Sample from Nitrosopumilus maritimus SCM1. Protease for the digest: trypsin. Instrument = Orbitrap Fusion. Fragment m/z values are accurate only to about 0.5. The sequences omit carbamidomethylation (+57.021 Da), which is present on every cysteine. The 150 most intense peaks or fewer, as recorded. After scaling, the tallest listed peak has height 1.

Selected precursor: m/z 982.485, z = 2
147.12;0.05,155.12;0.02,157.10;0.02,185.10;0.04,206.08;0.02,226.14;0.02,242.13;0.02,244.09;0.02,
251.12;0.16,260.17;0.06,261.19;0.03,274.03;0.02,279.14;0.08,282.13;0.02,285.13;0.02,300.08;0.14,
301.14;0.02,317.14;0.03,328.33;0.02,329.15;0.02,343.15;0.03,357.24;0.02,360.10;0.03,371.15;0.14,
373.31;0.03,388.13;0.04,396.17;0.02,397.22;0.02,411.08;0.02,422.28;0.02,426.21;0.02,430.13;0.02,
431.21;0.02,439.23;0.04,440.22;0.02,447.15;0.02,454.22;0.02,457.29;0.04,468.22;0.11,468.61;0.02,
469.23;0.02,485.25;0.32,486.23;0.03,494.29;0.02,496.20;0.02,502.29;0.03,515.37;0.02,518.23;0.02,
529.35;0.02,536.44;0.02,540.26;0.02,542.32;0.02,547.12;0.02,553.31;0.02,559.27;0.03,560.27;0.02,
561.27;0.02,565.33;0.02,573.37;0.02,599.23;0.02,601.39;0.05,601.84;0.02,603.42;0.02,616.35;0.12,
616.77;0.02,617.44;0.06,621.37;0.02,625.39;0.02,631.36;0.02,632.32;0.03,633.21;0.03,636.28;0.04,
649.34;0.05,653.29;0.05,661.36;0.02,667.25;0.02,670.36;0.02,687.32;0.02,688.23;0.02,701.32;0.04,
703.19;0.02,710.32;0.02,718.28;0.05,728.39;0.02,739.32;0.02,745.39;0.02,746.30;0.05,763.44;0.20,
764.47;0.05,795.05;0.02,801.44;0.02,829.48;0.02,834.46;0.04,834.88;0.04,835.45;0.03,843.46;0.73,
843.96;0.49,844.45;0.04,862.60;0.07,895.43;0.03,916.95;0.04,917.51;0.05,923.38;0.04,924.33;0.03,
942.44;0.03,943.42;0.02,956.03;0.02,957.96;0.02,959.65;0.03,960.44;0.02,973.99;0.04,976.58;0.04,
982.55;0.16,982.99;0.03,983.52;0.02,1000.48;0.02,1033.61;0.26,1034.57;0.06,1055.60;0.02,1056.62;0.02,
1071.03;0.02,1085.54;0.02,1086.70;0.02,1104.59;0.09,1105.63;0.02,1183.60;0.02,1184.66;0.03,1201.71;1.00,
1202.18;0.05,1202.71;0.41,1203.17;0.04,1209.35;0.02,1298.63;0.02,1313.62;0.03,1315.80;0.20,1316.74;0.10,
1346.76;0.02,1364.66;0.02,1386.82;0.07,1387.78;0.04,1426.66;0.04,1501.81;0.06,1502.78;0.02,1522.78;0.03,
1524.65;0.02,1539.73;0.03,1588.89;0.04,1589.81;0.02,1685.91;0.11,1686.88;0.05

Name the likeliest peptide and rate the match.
{"MFPSDANPAGNVFGGEILK": 0.99}

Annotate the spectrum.
147.12 y1, 251.12 a2, 260.17 y2, 279.14 b2, 373.31 y3, 485.25 y4-17, 486.23 y4-17 iso1, 502.29 y4, 542.32 y5-17, 616.35 y6, 649.34 b6, 746.30 b7-17, 763.44 y7 or b7, 795.05 y16^2+, 843.46 y17^2+ or b8-17, 862.60 y8, 959.65 y9-17, 976.58 y9, 1033.61 y10, 1034.57 y10 iso1, 1085.54 b11-17, 1104.59 y11, 1105.63 y11 iso1, 1201.71 y12, 1315.80 y13, 1316.74 y13 iso1, 1386.82 y14, 1501.81 y15, 1502.78 y15 iso1, 1588.89 y16, 1589.81 y16 iso1, 1685.91 y17

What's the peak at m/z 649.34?
Peak m/z 649.34 -> b6: the first 6 residues (MFPSDA), charge 1+.

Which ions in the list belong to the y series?
y1, y2, y3, y4, y6, y8, y9, y10, y11, y12, y13, y14, y15, y16 and y17.

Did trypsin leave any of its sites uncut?
Count: 0.